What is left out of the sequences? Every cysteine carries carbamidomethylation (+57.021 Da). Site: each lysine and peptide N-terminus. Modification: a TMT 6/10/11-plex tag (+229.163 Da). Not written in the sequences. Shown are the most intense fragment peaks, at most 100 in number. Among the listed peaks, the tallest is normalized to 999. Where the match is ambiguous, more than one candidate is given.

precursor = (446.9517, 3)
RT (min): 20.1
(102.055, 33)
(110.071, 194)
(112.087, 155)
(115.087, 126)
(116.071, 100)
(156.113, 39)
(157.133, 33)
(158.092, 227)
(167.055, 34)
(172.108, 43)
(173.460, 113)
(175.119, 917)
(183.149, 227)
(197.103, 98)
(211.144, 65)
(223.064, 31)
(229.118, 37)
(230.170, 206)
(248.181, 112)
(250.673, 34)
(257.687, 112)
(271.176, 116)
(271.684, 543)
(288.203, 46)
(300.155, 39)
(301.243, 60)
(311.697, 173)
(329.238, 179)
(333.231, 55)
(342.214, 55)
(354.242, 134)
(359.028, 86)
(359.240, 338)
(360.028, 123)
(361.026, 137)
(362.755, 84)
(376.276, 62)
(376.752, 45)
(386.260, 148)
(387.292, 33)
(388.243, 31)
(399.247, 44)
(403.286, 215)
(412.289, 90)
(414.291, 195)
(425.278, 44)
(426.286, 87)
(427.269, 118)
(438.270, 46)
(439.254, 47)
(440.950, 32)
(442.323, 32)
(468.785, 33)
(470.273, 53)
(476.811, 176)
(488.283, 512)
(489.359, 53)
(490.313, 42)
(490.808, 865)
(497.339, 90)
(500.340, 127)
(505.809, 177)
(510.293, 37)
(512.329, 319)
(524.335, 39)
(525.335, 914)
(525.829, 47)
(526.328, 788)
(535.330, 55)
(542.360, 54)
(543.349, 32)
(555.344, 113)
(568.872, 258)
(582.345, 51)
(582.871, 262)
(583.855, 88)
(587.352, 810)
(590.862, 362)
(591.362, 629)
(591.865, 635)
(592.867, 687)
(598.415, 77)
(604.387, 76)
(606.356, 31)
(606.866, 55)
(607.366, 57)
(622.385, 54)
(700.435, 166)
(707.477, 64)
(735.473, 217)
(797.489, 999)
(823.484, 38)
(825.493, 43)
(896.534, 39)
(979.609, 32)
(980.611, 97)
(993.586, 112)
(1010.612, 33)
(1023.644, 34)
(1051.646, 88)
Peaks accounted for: [(175.119, "y1 +R"), (288.203, "y2 +L"), (359.240, "y3 +A"), (488.283, "y4 +E"), (587.352, "y5 +V"), (700.435, "y6 +I"), (797.489, "y7 +P"), (399.247, "y7^2+"), (1010.612, "y9 +GR"), (505.809, "y9^2+"), (329.238, "b1 +V"), (386.260, "b2 +G"), (542.360, "b3 +R"), (271.684, "b3^2+"), (376.752, "b5^2+ +PI"), (426.286, "b6^2+ +V"), (980.611, "b7 +E"), (490.808, "b7^2+"), (1051.646, "b8 +A"), (526.328, "b8^2+"), (582.871, "b9^2+ +L"), (158.092, "y1-NH3"), (271.176, "y2-NH3"), (342.214, "y3-NH3"), (470.273, "y4-H2O"), (468.785, "y8-NH3^2+"), (993.586, "y9-NH3"), (525.335, "b3-NH3"), (622.385, "b4-NH3"), (311.697, "b4-NH3^2+"), (735.473, "b5-NH3"), (301.243, "a1"), (440.950, "precursor-H2O^3+"), (183.149, "internal-PI-CO"), (211.144, "internal-PI"), (229.118, "internal-VE"), (300.155, "internal-VEA"), (439.254, "internal-PIVE"), (510.293, "internal-PIVEA"), (102.055, "imm(E)"), (112.087, "imm(R-NH3)"), (230.170, "cleaved tag")]
Best match: VGRPIVEALR
Confidence in the match: 99%
Close rivals: none
Matched intensity: 59% | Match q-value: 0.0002 | Protein: Gem-associated protein 4 (GEMIN4, P57678) | Position in protein: 42-51 | Organism: Homo sapiens | Measured neutral mass: 1337.833 Da

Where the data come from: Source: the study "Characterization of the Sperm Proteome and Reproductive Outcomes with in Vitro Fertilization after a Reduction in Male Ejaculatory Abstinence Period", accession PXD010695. Organism: Homo sapiens. Conditions of this sample: material: sperm from semen; clinical group: normal. Enzyme used for proteolysis: trypsin. Instrument: Orbitrap Fusion, HCD.